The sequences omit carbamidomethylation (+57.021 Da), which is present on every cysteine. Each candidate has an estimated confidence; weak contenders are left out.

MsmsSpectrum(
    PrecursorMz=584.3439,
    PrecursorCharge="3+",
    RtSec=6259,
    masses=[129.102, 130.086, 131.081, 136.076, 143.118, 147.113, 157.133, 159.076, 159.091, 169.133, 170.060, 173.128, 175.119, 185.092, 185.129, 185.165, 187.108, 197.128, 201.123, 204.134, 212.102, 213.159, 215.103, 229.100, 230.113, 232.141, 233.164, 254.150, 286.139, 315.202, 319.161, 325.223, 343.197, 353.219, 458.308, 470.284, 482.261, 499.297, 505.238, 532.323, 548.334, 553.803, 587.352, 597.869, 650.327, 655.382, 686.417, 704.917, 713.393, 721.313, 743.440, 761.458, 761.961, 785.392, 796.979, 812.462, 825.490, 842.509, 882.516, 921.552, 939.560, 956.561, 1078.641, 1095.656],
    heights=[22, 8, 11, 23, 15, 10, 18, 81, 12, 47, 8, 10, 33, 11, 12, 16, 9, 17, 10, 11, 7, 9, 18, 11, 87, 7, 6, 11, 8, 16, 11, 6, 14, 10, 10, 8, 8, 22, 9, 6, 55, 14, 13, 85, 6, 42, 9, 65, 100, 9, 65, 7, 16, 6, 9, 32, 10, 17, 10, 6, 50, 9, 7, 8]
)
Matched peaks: none
Ranking: unknown
Observed mass: 1750.010 Da

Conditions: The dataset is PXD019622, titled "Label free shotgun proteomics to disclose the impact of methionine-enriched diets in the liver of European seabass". This sample is of Dicentrarchus labrax origin. Conditions of this sample: material: liver; time: 85 days of feeding. Digestion protease: trypsin. MS/MS acquired on Q Exactive.